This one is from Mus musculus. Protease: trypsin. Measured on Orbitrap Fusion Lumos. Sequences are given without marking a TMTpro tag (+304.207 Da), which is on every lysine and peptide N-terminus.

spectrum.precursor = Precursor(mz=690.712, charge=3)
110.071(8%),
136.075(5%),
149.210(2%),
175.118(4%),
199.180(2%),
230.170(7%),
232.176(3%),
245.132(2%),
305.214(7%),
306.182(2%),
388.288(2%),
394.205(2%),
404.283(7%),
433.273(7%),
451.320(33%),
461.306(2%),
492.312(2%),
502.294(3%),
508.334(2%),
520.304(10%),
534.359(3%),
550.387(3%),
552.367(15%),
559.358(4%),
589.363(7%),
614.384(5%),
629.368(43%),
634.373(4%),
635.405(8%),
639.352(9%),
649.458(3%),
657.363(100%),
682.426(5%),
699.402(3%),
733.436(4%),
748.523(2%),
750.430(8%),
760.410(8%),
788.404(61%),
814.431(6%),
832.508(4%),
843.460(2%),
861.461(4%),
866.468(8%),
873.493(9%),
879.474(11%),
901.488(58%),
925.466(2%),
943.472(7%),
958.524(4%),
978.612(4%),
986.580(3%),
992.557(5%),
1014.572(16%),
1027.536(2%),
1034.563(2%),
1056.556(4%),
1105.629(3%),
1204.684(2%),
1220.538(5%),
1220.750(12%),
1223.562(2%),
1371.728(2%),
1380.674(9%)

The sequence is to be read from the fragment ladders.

Taking the precursor at m/z 690.712 with its charge of 3+, we get a neutral mass of 2069.114 Da.

The y series is read from the C-terminus and starts from water plus a proton (19.018):
y1 451.320: +432.302 = K(+304.21)
y2 552.367: +101.047 = T
y3 699.402: +147.035 = M(+15.99)
y4 814.431: +115.029 = D
y5 943.472: +129.041 = E
y6 1056.556: +113.084 = L/I
Delta (MH+ - last y): 1013.57 = an unresolved gap

b ions, from the N-terminus, starting at a proton (1.007):
b1 433.273: +432.266 = Q with the terminal +304.21
b2 520.304: +87.031 = S
b3 657.363: +137.059 = H
b4 788.404: +131.041 = M
b5 901.488: +113.084 = L/I
b6 1014.572: +113.084 = L/I
b? 1371.728: +357.156 = an unresolved gap
Remaining mass between the last b ion and MH+ - H2O: 680.38 = an unresolved gap

The peptide comes out as QSHMLLIEDM(ox)TK, calculated mass 2069.115 Da. The steps do not tell L from I, so the letters chosen there are not shown by the ladders.

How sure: very strong
Annotated peaks:
| m/z | ion |
|---|---|
| 451.32 | y1 |
| 552.37 | y2 |
| 699.40 | y3 |
| 814.43 | y4 |
| 943.47 | y5 |
| 1056.56 | y6 |
| 433.27 | b1 |
| 520.30 | b2 |
| 657.36 | b3 |
| 788.40 | b4 |
| 901.49 | b5 |
| 1014.57 | b6 |
| 1371.73 | b9 |
| 534.36 | y2-H2O |
| 635.41 | y3-CH4SO |
| 750.43 | y4-CH4SO |
| 879.47 | y5-CH4SO |
| 925.47 | y5-H2O |
| 992.56 | y6-CH4SO |
| 502.29 | b2-H2O |
| 639.35 | b3-H2O |
| 492.31 | a2 |
| 629.37 | a3 |
| 760.41 | a4 |
| 873.49 | a5 |
| 986.58 | a6 |
| 245.13 | int. ML |
| 110.07 | H immonium |
| 305.21 | cleaved tag |